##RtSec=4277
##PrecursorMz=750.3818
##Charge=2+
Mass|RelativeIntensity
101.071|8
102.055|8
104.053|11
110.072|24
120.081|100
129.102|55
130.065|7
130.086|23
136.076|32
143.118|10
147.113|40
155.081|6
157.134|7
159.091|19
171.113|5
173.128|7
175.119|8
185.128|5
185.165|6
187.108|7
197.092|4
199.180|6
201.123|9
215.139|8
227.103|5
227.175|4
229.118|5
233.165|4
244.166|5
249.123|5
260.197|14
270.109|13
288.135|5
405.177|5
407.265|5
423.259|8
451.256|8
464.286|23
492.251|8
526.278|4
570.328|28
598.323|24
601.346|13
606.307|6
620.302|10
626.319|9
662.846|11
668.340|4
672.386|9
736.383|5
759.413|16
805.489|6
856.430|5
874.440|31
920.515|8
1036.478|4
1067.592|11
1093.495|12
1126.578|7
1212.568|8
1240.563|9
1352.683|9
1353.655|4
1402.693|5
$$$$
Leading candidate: PGDYFDLVLFGTR (confidence 85%)
Modified residues: none
Chemical formula: C71H102N16O20
Error: +2.3 ppm
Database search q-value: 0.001
Protein match: Inter-alpha-trypsin inhibitor heavy chain H1 (ITIH1, P19827)
Protein's organism: Homo sapiens
Peak labels: immonium F 120.08, immonium Y 136.08, b3 270.11, y9 1067.59, y8 920.52, y1 175.12, b2 155.08, y7 805.49, y12 1402.69

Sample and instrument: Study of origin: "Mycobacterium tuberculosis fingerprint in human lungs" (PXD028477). Organisms in this study: Homo sapiens and Mycobacterium tuberculosis H37Rv. Sample details: material: exhaled breath condensate; extract: total protein, trypsin digest. Proteins were cut into peptides with trypsin. These spectra were measured on Q Exactive HF-X.